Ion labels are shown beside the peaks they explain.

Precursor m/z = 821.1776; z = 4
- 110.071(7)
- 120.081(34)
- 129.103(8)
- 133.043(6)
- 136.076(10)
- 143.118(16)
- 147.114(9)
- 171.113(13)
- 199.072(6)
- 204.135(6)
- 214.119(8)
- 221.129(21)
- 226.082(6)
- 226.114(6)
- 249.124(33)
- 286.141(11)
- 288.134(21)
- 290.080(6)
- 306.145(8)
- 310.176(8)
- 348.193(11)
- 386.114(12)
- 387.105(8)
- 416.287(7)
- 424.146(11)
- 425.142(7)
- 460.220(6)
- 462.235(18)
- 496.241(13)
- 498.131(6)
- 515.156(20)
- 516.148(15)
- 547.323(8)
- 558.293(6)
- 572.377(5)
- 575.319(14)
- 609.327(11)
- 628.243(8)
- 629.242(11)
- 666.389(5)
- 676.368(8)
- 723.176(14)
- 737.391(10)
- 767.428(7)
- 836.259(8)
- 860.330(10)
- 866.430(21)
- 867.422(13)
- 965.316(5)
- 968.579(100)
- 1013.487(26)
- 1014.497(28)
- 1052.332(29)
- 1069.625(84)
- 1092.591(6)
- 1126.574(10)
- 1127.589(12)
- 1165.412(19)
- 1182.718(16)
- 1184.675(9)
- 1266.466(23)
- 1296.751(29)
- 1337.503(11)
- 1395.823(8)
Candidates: unidentified
Measured neutral mass: 3280.681 Da

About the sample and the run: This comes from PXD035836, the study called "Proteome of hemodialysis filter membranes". The biological source of the sample is Homo sapiens. Sample details: material: hemodialysis membrane eluate; clinical group: end stage renal disease; treatment: hemodialysis; extract: chaotropic buffer elution; time: day 5; method: Orbitrap Exploris 480 with FAIMS. The digesting enzyme was trypsin. The experiment used HCD for fragmentation.